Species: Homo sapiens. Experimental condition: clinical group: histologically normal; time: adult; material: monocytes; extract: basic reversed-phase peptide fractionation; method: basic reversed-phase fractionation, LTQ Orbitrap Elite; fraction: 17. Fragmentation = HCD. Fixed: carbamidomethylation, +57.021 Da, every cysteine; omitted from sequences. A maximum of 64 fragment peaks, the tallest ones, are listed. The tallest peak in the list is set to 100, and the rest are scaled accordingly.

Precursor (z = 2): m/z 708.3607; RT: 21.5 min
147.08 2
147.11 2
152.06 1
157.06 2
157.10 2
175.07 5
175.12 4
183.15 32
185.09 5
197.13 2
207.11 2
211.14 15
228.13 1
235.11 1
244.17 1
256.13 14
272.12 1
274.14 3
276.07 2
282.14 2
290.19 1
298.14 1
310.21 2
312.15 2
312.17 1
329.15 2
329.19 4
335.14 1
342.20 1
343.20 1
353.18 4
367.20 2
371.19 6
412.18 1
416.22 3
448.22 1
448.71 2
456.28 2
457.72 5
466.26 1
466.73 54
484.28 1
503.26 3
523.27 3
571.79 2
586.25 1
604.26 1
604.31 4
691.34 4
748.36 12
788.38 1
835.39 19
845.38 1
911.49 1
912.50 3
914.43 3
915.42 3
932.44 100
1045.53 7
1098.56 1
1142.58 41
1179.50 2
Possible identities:
1. SSVPLPSGSTSSPGR (0.99)
Calculated monoisotopic mass: 1414.7052 Da
Precursor mass error: +1.1 ppm
Share of listed intensity explained: 91%
Bond coverage: 12 of 14
Species: Homo sapiens
Neutral mass: 1414.707 Da
Assignments:
  147.08 a2
  157.06 b2-H2O
  157.10 int(PS-CO)
  175.07 b2
  175.12 y1
  183.15 int(PL-CO)
  185.09 int(PS)
  197.13 int(VP)
  211.14 int(PL)
  256.13 b3-H2O
  272.12 int(SSP)
  274.14 b3
  310.21 int(VPL)
  312.17 y3-NH3
  329.15 int(PSGS)
  329.19 y3
  343.20 a4
  353.18 b4-H2O
  371.19 b4
  416.22 y4
  456.28 a5
  457.72 y10-H2O^2
  466.26 b5-H2O
  466.73 y10^2
  484.28 b5
  503.26 y5
  523.27 y11^2
  571.79 y12^2
  604.31 y6
  691.34 y7
  748.36 y8
  835.39 y9
  914.43 y10-H2O
  915.42 y10-NH3
  932.44 y10
  1045.53 y11
  1142.58 y12